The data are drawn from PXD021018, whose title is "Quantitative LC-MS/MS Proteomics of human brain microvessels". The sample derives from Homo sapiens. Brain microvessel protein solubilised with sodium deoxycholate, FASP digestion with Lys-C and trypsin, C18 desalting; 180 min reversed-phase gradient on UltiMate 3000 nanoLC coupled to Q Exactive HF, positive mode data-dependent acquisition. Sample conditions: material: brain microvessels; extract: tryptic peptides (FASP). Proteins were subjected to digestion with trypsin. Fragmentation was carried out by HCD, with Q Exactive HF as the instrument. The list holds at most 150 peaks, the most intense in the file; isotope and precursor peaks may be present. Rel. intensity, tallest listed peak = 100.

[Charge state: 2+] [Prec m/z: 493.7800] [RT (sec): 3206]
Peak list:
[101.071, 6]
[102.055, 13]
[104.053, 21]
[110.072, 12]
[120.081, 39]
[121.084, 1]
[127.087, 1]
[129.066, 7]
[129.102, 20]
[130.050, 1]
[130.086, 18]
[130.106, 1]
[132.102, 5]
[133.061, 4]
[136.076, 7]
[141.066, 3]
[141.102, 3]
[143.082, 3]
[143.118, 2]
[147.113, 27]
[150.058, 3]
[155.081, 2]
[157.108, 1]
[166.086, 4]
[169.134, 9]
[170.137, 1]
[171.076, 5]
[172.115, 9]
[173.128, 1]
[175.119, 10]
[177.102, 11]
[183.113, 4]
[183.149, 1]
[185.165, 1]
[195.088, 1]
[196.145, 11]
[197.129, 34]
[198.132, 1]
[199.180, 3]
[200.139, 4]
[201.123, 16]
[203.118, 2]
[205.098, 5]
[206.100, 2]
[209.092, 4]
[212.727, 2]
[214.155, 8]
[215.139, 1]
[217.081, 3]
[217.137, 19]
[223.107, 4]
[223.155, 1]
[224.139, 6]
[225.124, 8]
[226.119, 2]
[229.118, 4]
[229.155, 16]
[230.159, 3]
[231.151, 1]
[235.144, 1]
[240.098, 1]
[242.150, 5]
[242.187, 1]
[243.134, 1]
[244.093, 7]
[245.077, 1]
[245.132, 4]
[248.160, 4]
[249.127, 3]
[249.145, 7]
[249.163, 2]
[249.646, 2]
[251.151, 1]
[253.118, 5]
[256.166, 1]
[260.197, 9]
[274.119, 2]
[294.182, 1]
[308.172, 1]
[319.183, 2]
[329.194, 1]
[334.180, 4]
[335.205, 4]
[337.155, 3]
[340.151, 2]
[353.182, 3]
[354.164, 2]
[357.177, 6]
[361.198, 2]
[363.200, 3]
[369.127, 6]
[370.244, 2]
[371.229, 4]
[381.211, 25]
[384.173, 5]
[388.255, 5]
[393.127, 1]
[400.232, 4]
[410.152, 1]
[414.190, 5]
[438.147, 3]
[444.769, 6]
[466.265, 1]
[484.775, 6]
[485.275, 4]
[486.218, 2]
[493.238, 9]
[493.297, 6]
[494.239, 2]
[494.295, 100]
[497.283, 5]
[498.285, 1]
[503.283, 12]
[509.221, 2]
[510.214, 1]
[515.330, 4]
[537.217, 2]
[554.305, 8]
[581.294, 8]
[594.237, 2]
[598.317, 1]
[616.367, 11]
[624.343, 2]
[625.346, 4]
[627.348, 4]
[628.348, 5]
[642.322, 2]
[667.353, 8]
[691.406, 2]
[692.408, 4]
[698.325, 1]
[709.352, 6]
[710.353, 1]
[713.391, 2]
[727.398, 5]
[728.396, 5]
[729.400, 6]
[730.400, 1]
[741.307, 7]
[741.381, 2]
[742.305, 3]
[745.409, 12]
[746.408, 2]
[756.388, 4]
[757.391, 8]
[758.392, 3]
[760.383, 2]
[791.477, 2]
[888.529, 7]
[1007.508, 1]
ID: QLELDQLK, probability 98%
Modifications: none; Elemental formula: C43H75N11O15; Calculated monoisotopic mass: 985.5444 Da; Precursor mass error: +1.0 ppm; Backbone bonds with an ion: 6 of 7; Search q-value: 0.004; Observed mass: 985.545 Da
Labelled peaks: 147.113 = y1, 260.197 = y2, 388.255 = y3, 503.283 = y4, 616.367 = y5, 745.409 = y6, 242.150 = b2, 129.102 = y1-H2O, 130.086 = y1-NH3, 242.187 = y2-H2O, 370.244 = y3-H2O, 371.229 = y3-NH3, 485.275 = y4-H2O, 727.398 = y6-H2O, 224.139 = b2-H2O, 225.124 = b2-NH3, 353.182 = b3-H2O, 354.164 = b3-NH3, 466.265 = b4-H2O, 581.294 = b5-H2O, 709.352 = b6-H2O, 101.071 = a1, 214.155 = a2, 484.775 = parent-H2O++, 357.177 = LDQ internal, 486.218 = ELDQ internal, 102.055 = imm(E), 130.106 = y1-H2O M+1, 710.353 = b6-H2O M+1, 746.408 = y6 M+1